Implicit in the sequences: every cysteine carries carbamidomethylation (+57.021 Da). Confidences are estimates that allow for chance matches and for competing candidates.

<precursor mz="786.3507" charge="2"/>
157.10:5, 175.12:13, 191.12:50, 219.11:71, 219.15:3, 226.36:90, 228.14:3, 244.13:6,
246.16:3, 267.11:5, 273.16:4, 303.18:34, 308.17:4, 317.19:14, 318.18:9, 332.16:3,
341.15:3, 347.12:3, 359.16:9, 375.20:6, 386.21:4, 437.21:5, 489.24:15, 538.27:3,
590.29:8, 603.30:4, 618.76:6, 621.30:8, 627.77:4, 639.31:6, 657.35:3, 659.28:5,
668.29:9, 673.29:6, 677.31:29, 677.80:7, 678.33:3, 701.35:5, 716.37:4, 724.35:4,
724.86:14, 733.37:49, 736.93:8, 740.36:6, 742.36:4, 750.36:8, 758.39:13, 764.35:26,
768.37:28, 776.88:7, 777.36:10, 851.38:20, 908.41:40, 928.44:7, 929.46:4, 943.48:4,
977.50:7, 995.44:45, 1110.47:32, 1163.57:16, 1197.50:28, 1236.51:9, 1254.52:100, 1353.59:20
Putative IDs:
- AFVGSDSGSSSTGDAAR (confidence 0.99)
Modifications: none
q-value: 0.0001
Source protein: Rho guanine nucleotide exchange factor TIAM1 (TIAM1, Q13009)
Position in protein: 364-380
Precursor neutral mass: 1570.687 Da
Order taken from the database: A1-F2, G13-D14
Identified fragments:
175.12 y1
246.16 y2
317.19 y3
489.24 y5
590.29 y6
764.35 y8
851.38 y9
908.41 y10
995.44 y11
1110.47 y12
1197.50 y13
1254.52 y14
627.77 y14²⁺
1353.59 y15
219.11 b2
318.18 b3
375.20 b4
1236.51 y14-H2O
618.76 y14-H2O²⁺
668.29 y15-H2O²⁺
191.12 a2
157.10 internal-VG
244.13 internal-VGS
347.12 internal-GSDS
359.16 internal-VGSD

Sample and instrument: Sample species: Homo sapiens. Recorded for this sample: strain: MCF7; material: cells; extract: pan-14-3-3 immunoprecipitation. enzyme=trypsin. Acquisition: HCD on Orbitrap Exploris 480.